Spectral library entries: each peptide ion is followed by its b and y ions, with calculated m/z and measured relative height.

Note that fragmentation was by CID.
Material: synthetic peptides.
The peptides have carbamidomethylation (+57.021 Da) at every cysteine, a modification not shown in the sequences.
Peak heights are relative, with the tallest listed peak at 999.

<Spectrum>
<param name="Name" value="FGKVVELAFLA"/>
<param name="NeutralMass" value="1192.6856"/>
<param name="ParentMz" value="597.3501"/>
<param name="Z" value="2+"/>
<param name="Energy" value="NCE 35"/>
<mz_array>203.1390 333.1921 350.2074 421.2445 422.7500 432.2605 495.3051 496.2842 523.8159 531.3289 534.3286 552.8262 660.3715 663.3712 762.4396 773.4556 844.4927 861.5081 991.5612 1046.6245</mz_array>
<intensity_array>130 120 110 60 50 60 30 589 80 360 80 999 190 120 20 330 440 20 799 20</intensity_array>
<ion>"y(2)" "b(3)" "y(3)" "y(4)" "b(8)^2" "b(4)" "y(9)^2" "b(9)^2" "y(10)^2" "b(5)" "y(5)" "b(10)^2" "b(6)" "y(6)" "y(7)" "b(7)" "b(8)" "y(8)" "b(9)" "y(10)"</ion>
</Spectrum>

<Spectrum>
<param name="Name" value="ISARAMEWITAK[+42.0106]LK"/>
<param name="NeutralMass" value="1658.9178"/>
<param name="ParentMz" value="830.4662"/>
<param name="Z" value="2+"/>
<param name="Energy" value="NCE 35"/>
<mz_array>260.1969 272.1605 380.1945 428.2616 430.3024 473.2342 499.2987 501.3395 515.8002 529.7762 580.3000 581.3204 602.3872 615.8186 616.8390 630.3392 694.8896 700.8714 715.4713 730.4081 757.4134 759.3818 773.9241 901.5505 945.4611 1030.5931 1058.5452 1159.5929 1161.6337 1230.6300 1232.6708 1400.7355 1513.8196</mz_array>
<intensity_array>90 30 20 160 260 90 70 300 30 40 50 30 629 140 50 180 340 460 350 360 699 569 240 450 420 539 999 410 160 629 120 819 519</intensity_array>
<ion>"y(2)" "b(3)" "b(7)^2" "b(4)" "y(3)" "b(8)^2" "b(5)" "y(4)" "y(8)^2" "b(9)^2" "b(10)^2" "y(9)^2" "y(5)" "b(11)^2" "y(10)^2" "b(6)" "y(11)^2" "b(12)^2" "y(6)" "y(12)^2" "b(13)^2" "b(7)" "y(13)^2" "y(7)" "b(8)" "y(8)" "b(9)" "b(10)" "y(9)" "b(11)" "y(10)" "b(12)" "b(13)"</ion>
</Spectrum>

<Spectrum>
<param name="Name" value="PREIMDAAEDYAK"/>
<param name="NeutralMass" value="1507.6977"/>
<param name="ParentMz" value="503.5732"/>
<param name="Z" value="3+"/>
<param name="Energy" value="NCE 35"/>
<mz_array>147.1128 218.1499 248.6475 254.1611 313.1450 314.1678 348.6636 371.6812 381.2133 383.2037 384.1821 407.1998 441.6956 442.7184 496.2402 564.7531 625.2828 627.3283 628.2792 646.2848 681.8033 696.3199 706.3297 742.3552 767.3570 813.3923 882.3840 884.4294</mz_array>
<intensity_array>10 40 20 30 50 170 250 729 70 40 280 609 170 569 509 40 999 350 100 60 170 799 10 220 230 200 250 80</intensity_array>
<ion>"y(1)" "y(2)" "b(4)^2" "b(2)" "y(5)^2" "b(5)^2" "y(6)^2" "b(6)^2" "y(3)" "b(3)" "y(7)^2" "b(7)^2" "y(8)^2" "b(8)^2" "y(4)" "b(10)^2" "y(5)" "b(5)" "y(11)^2" "b(11)^2" "b(12)^2" "y(6)" "y(12)^2" "b(6)" "y(7)" "b(7)" "y(8)" "b(8)"</ion>
</Spectrum>

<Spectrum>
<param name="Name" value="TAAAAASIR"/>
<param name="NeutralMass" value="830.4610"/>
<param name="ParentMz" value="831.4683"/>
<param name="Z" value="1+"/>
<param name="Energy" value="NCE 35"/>
<mz_array>244.1292 288.2030 315.1663 375.2350 386.2034 446.2722 457.2405 517.3093 544.2725 588.3464 657.3566 659.3835 730.4206</mz_array>
<intensity_array>237 552 368 394 683 500 999 447 605 394 315 500 657</intensity_array>
<ion>"b(3)" "y(2)" "b(4)" "y(3)" "b(5)" "y(4)" "b(6)" "y(5)" "b(7)" "y(6)" "b(8)" "y(7)" "y(8)"</ion>
</Spectrum>

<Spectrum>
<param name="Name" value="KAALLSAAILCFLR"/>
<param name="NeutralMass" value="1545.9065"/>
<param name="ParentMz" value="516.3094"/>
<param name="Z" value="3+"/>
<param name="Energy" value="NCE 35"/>
<mz_array>175.1190 271.1765 288.2030 292.6920 298.1547 328.2105 354.6967 363.7291 384.2605 411.2387 420.2711 435.2714 446.7573 476.8131 482.2758 497.3446 525.7919 556.8284 582.3339 584.3766 595.3021 630.3627 638.8759 655.4138 674.3945 686.9047 708.3862 709.9130 726.4509 821.4702 839.5349 892.5073 952.6190</mz_array>
<intensity_array>160 40 140 20 140 50 340 160 80 260 539 320 100 749 240 220 40 250 30 190 999 250 30 150 20 270 529 270 340 150 350 20 40</intensity_array>
<ion>"y(1)" "b(3)" "y(2)" "b(6)^2" "y(4)^2" "b(7)^2" "y(5)^2" "b(8)^2" "b(4)" "y(6)^2" "b(9)^2" "y(3)" "y(7)^2" "b(10)^2" "y(8)^2" "b(5)" "y(9)^2" "b(11)^2" "y(10)^2" "b(6)" "y(4)" "b(12)^2" "y(11)^2" "b(7)" "y(12)^2" "b(13)^2" "y(5)" "y(13)^2" "b(8)" "y(6)" "b(9)" "y(7)" "b(10)"</ion>
</Spectrum>

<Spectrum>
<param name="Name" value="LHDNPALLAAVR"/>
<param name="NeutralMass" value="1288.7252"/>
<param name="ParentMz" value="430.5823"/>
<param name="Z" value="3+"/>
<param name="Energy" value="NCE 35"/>
<mz_array>175.1190 265.1765 274.1874 289.1401 321.7185 324.6586 345.2245 381.2007 416.2616 437.7427 473.2613 480.2201 508.7798 520.2984 529.3456 558.3140 588.8278 642.4297 648.3100 761.3940</mz_array>
<intensity_array>20 280 180 80 260 500 569 609 999 559 969 60 350 30 509 80 10 340 240 300</intensity_array>
<ion>"y(1)" "y(5)^2" "y(2)" "b(5)^2" "y(6)^2" "b(6)^2" "y(3)" "b(7)^2" "y(4)" "b(8)^2" "b(9)^2" "b(4)" "b(10)^2" "y(10)^2" "y(5)" "b(11)^2" "y(11)^2" "y(6)" "b(6)" "b(7)"</ion>
</Spectrum>

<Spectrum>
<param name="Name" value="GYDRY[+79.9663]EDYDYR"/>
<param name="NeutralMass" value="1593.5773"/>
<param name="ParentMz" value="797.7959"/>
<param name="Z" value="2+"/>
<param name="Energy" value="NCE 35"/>
<mz_array>338.1823 453.2092 492.2201 616.2725 630.2401 687.7535 710.7401 731.2995 735.2498 769.2852 860.3421 864.2924 979.3193 1103.3717 1142.3827 1257.4095 1259.4729 1420.4729</mz_array>
<intensity_array>709 20 10 240 130 20 10 70 30 20 10 40 390 20 30 999 20 30</intensity_array>
<ion>"y(2)" "y(3)" "b(4)" "y(4)" "y(8)^2" "y(9)^2" "b(10)^2" "y(5)" "b(5)" "y(10)^2" "y(6)" "b(6)" "b(7)" "y(7)" "b(8)" "b(9)" "y(8)" "b(10)"</ion>
</Spectrum>

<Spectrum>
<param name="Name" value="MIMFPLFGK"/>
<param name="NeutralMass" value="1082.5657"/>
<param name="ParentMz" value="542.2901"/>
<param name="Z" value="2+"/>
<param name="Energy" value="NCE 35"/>
<mz_array>245.1318 351.2027 376.1723 420.2278 464.2867 476.7699 523.2407 561.3395 708.4079 839.4484 880.4460 952.5325</mz_array>
<intensity_array>330 20 100 30 40 30 70 180 280 999 30 50</intensity_array>
<ion>"b(2)" "y(3)" "b(3)" "y(7)^2" "y(4)" "y(8)^2" "b(4)" "y(5)" "y(6)" "y(7)" "b(7)" "y(8)"</ion>
</Spectrum>

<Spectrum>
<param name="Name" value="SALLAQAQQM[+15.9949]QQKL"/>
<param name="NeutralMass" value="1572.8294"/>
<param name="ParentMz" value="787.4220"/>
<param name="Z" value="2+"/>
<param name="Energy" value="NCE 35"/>
<mz_array>260.1969 272.1605 385.2445 388.2554 456.2816 460.2369 495.7555 516.3140 559.7848 584.3402 595.3033 651.8453 655.3774 663.3494 708.3874 721.8746 743.9059 911.4945 919.4666 990.5037 1058.5299 1118.5623 1186.5885 1189.5994 1302.6835 1314.6471</mz_array>
<intensity_array>235 147 264 118 470 29 29 250 206 426 191 353 617 455 235 661 44 367 441 573 661 455 309 397 29 999</intensity_array>
<ion>"y(2)" "b(3)" "b(4)" "y(3)" "b(5)" "y(7)^2" "y(8)^2" "y(4)" "y(9)^2" "b(6)" "y(10)^2" "y(11)^2" "b(7)" "y(5)" "y(12)^2" "b(13)^2" "y(13)^2" "b(9)" "y(7)" "y(8)" "b(10)" "y(9)" "b(11)" "y(10)" "y(11)" "b(12)"</ion>
</Spectrum>

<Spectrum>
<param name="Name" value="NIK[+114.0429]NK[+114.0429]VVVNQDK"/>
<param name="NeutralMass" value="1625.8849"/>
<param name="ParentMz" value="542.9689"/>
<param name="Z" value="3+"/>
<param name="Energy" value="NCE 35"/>
<mz_array>228.1343 262.1397 302.1585 351.6927 390.1983 401.2269 413.7301 463.2643 470.2722 504.2412 512.7985 522.2958 562.3328 579.3173 584.3151 603.3097 619.3542 683.3835 700.3862 702.3781 740.8970 756.9283 801.4465 826.4530 925.5214</mz_array>
<intensity_array>50 20 10 40 10 20 280 470 190 270 320 140 80 170 60 500 20 100 310 999 60 70 260 50 30</intensity_array>
<ion>"b(2)" "y(2)" "y(5)^2" "y(6)^2" "y(3)" "y(7)^2" "b(5)^2" "b(6)^2" "b(3)" "y(4)" "b(7)^2" "y(8)^2" "b(8)^2" "y(9)^2" "b(4)" "y(5)" "b(9)^2" "b(10)^2" "y(10)^2" "y(6)" "b(11)^2" "y(11)^2" "y(7)" "b(5)" "b(6)"</ion>
</Spectrum>